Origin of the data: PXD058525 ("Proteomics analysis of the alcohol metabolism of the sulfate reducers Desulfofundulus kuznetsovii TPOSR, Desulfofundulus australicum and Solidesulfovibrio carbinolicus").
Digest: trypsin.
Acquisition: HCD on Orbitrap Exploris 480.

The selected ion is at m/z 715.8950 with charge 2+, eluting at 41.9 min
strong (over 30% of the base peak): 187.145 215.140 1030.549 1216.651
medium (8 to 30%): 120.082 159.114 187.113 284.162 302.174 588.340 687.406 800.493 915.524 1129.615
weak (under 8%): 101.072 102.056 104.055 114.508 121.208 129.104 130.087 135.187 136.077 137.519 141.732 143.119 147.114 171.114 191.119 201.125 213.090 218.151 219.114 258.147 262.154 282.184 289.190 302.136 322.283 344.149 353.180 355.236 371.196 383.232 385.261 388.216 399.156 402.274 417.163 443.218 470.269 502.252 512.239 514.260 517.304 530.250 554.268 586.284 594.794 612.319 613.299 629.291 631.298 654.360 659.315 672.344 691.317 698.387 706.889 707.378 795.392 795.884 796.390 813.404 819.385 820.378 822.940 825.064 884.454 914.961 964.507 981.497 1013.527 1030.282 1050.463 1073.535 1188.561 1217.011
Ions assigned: 187.145 a2; 1216.651 y12; 1030.549 y10; 215.140 b2; 687.406 y7; 588.340 y6; 284.162 b3-H2O; 915.524 y9; 1129.615 y11; 302.174 b3; 800.493 y8; 402.274 y4; 517.304 y5; 417.163 internal SVDD; 289.190 y3; 218.151 y2; 383.232 b4-H2O; 129.104 y1-H2O; 171.114 internal VA; 443.218 internal VDDI; 147.114 y1; 302.136 internal SVD; 707.378 precursor-NH3++; 371.196 internal ADLA; 201.125 y2-NH3; 143.119 internal VA-CO; 344.149 internal DDI; 706.889 precursor-H2O++; 631.298 b6; 130.087 y1-NH3; 1013.527 y10-NH3
Candidate: TLSVDDIVADLAAK, 0.99
Formula: C62H107N15O23; Calculated mass: 1429.7664 Da; Mass error: +6.3 ppm; Protein match: Aminodeoxyfutalosine synthase (mqnE, A0A4V0YR60); Neutral mass: 1429.775 Da; Residues whose order the peaks leave open: T1-L2